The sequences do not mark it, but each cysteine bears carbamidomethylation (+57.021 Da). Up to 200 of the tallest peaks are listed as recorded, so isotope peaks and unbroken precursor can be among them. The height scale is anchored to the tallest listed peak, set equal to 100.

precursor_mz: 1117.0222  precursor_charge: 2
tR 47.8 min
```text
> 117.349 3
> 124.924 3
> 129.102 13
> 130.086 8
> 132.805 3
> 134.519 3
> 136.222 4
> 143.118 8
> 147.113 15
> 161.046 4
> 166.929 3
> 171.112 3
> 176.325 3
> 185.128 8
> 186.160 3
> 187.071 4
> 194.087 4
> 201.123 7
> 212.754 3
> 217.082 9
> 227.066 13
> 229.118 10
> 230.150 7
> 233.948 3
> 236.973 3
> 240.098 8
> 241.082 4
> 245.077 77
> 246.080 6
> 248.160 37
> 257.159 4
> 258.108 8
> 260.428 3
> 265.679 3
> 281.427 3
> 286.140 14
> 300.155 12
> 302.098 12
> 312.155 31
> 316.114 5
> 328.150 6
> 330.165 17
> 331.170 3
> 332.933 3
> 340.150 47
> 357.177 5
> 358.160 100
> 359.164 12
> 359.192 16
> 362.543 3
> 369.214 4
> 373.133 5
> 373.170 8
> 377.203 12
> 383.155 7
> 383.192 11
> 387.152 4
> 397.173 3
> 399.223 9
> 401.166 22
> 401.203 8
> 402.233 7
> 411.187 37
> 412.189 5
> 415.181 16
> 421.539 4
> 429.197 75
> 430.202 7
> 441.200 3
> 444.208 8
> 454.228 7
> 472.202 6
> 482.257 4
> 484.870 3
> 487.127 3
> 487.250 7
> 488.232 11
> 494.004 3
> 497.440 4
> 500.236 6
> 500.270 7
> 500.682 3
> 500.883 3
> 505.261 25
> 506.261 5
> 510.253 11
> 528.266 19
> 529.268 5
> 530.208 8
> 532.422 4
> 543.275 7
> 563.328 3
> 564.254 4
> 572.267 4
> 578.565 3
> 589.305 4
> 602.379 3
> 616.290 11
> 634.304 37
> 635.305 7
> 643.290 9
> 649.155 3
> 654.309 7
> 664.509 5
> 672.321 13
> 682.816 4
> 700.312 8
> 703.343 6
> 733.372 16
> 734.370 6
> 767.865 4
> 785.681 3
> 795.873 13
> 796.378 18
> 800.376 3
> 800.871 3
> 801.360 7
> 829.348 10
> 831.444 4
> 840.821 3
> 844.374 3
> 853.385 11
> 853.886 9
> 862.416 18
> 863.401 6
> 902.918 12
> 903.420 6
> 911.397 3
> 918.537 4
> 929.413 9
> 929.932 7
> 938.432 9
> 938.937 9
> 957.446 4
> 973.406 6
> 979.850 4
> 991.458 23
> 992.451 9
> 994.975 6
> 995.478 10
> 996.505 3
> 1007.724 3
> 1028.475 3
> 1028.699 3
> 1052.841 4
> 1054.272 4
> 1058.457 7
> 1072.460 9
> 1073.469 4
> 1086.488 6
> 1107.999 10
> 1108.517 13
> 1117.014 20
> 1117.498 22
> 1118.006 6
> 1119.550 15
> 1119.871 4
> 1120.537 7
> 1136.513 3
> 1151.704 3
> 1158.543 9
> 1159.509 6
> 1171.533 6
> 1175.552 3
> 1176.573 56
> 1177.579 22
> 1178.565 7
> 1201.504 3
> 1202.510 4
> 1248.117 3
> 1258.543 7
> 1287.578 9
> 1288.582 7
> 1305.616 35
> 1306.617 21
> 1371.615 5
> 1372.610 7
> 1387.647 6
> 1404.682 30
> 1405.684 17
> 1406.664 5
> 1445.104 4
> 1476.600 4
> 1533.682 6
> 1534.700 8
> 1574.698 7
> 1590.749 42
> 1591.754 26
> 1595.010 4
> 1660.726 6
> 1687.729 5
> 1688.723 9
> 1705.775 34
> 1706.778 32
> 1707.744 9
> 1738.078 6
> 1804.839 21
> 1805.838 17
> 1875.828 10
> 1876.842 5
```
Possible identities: {"EDIAVN(deam)GEVEGKEEVEQETK": 0.99}
Mods: deamidation on N6
Molecular formula: C92H149N23O41
Share of listed intensity explained: 69%
Cleavages seen: 18 of 19
Protein's organism: Homo sapiens
Precursor neutral mass: 2232.030 Da
Residues the ladder does not order: E1-D2
Explained peaks: 129.10 y1-H2O, 130.09 y1-NH3, 143.12 internal-AV-CO, 147.11 y1, 171.11 internal-AV, 185.13 internal-IA, 187.07 internal-GE, 201.12 internal-DI-CO, 217.08 a2, 227.07 b2-H2O, 229.12 internal-DI, 230.15 y2-H2O, 240.10 internal-EQ-H2O, 245.08 b2, 246.08 b2 M+1, 248.16 y2, 258.11 internal-EQ, 286.14 internal-AVN(deam), 300.16 internal-DIA, 302.10 internal-N(deam)GE, 330.17 a3, 331.17 a3 M+1, 340.15 b3-H2O, 357.18 internal-VEQ, 358.16 b3, 359.16 b3 M+1, 359.19 y3-H2O, 377.20 y3, 387.15 internal-EQE, 399.22 internal-DIAV, 401.17 internal-VN(deam)GE, 401.20 a4, 411.19 b4-H2O, 412.19 b4-H2O M+1, 415.18 internal-GEVE, 429.20 b4, 430.20 b4 M+1, 444.21 internal-EGKE, 487.25 y4-H2O, 488.23 y4-NH3, 500.27 a5, 505.26 y4, 506.26 y4 M+1, 510.25 b5-H2O, 528.27 b5, 529.27 b5 M+1, 616.29 y5-H2O, 634.30 y5, 635.31 y5 M+1, 643.29 b6, 672.32 a7, 700.31 b7, 733.37 y6, 734.37 y6 M+1, 795.87 y14++, 796.38 y14++ M+1, 800.38 b15++, 800.87 b15++ M+1, 801.36 a8, 829.35 b8, 853.39 y15++, 853.89 y15++ M+1, 862.42 y7, 902.92 y16++, 903.42 y16++ M+1, 911.40 b9-NH3, 929.93 y17-NH3++, 991.46 y8, 1117.01 precursor++, 1119.55 y9, 1176.57 y10, 1177.58 y10 M+1, 1305.62 y11, 1306.62 y11 M+1, 1371.62 b13, 1372.61 b13 M+1, 1387.65 y12-NH3, 1404.68 y12, 1405.68 y12 M+1, 1590.75 y14, 1591.75 y14 M+1, 1705.78 y15, 1706.78 y15 M+1, 1804.84 y16, 1805.84 y16 M+1

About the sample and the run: The specimen is from Homo sapiens. Recorded for this sample: clinical group: histologically normal; time: adult; material: spinal cord; extract: basic reversed-phase peptide fractionation; method: basic reversed-phase fractionation, LTQ Orbitrap Elite; fraction: 08. Protease for the digest: trypsin. Frag. method: HCD.